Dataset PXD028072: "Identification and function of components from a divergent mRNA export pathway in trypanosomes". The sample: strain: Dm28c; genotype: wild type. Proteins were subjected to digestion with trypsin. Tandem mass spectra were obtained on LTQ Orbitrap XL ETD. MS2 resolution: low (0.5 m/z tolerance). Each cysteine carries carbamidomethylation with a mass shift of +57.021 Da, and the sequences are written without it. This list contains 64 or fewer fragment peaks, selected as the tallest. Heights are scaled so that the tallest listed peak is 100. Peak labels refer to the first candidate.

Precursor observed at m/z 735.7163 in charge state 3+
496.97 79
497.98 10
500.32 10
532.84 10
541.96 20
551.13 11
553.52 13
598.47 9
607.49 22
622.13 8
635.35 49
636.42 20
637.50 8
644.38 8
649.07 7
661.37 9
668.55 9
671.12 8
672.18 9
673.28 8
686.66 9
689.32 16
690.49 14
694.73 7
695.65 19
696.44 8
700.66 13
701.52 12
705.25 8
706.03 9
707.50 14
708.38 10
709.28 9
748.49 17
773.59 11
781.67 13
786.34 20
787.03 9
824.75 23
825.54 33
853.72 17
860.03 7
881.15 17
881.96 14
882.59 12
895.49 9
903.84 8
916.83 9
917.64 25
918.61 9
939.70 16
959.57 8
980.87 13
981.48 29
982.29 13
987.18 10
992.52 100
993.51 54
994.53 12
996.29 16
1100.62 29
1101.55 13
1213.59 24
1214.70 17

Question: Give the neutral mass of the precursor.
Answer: 2204.127 Da, the result of (m/z minus 1.00728) times 3.

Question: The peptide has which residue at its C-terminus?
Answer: That is lysine (K).

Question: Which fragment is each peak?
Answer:
* 635.35 = y5
* 748.49 = y6
* 895.49 = y7
* 992.52 = y8
* 496.97 = y8(2+)
* 553.52 = y9(2+)
* 668.55 = y11(2+)
* 781.67 = y13(2+)
* 853.72 = y15(2+)
* 939.70 = y17(2+)
* 996.29 = y18(2+)
* 500.32 = b5
* 644.38 = b7
* 1100.62 = b11
* 1213.59 = b12
* 607.49 = b12(2+)
* 541.96 = b11-18(2+)
* 598.47 = b12-18(2+)
* 636.42 = y5+i
* 993.51 = y8+i
* 1101.55 = b11+i
* 1214.70 = b12+i

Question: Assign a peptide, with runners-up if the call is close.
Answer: TIIATGSEPTELPFLPFDEK
Estimated probability: 99%

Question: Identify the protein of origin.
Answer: Dihydrolipoyl dehydrogenase (LPD, P90597), residues 149 to 168 (shared; other genes: 4).